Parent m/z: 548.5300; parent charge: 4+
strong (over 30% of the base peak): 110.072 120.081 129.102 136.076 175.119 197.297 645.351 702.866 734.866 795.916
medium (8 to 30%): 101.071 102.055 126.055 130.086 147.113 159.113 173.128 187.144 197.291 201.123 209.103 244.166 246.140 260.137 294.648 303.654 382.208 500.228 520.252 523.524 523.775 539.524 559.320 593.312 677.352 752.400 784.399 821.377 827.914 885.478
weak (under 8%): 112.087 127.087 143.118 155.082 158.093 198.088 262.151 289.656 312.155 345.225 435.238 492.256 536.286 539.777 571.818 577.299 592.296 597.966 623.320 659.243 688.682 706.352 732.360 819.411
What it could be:
  QSLAHSVDFTRPGTASTM(+15.99)LR | 0.90
PTMs: oxidation on M18
Calculated mass: 2190.0852 Da
Error: +2.6 ppm
Explained intensity: 53%
Bonds covered: 9 of 19
Protein: LisH domain-containing protein ARMC9 (ARMC9, Q7Z3E5)
Species: Homo sapiens
Neutral mass: 2190.091 Da
Peak identities:
imm. H	110.072
imm. F	120.081
y13-CH4SO(2+)	702.866
y1	175.119
y15-CH4SO(2+)	795.916
y13(2+)	734.866
y12-CH4SO(2+)	645.351
y15(2+)	827.914
b5-H2O(2+)	260.137
b4-H2O	382.208
b6-H2O(2+)	303.654
y12(2+)	677.352
a1	101.071
y14-CH4SO(2+)	752.400
b5-NH3	520.252
y14(2+)	784.399
y5-CH4SO	559.320
b8-NH3	821.377
y9-CH4SO	885.478
y1-NH3	158.093
y16(3+)	597.966
imm. R-NH3	112.087
b3-NH3	312.155
b2-H2O	198.088
b7-NH3	706.352
y3	435.238
y5	623.320
b16-H2O(2+)	819.411
y4	536.286

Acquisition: The specimen is from Homo sapiens. The sample: strain: HEK293; material: cells; fraction: 02. Digestion: trypsin. Fragmentation was done with HCD.